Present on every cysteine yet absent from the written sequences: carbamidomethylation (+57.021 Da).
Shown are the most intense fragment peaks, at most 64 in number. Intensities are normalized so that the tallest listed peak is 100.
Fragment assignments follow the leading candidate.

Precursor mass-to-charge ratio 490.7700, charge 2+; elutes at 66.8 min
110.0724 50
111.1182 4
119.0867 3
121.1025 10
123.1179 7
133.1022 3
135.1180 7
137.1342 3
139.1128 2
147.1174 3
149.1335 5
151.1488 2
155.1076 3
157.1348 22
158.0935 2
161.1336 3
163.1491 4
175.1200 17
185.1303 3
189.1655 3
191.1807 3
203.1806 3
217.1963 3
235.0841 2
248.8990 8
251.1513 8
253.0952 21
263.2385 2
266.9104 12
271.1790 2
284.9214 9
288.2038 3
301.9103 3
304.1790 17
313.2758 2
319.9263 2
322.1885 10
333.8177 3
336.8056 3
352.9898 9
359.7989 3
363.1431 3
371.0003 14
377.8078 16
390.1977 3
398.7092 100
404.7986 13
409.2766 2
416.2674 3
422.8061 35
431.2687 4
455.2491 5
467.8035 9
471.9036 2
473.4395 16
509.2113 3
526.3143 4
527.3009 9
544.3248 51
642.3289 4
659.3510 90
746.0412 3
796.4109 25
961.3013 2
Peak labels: {"y6²⁺": 398.7092, "y5": 659.3510, "y4": 544.3248, "imm H": 110.0724, "y6": 796.4109, "a2": 157.1348, "int HD": 253.0952, "b3-H2O": 304.1790, "y1": 175.1200, "b3": 322.1885, "y4-NH3": 527.3009, "int LH": 251.1513, "y7²⁺": 455.2491, "y4-H2O": 526.3143, "y5-NH3": 642.3289, "y3": 416.2674, "y2": 288.2038, "int HDQQ": 509.2113, "b2": 185.1303, "y6-NH3²⁺": 390.1977, "y1-NH3": 158.0935, "y2-NH3": 271.1790}
Candidate: ALHDQQLR
How sure: very high, 99%
Mass error: +5.6 ppm; Matched intensity: 64%; Source protein: Vimentin-type intermediate filament-associated coiled-coil protein (VMAC, Q2NL98); Residues: 45-52

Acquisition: Species of origin: Homo sapiens. Which fragmentation method? HCD.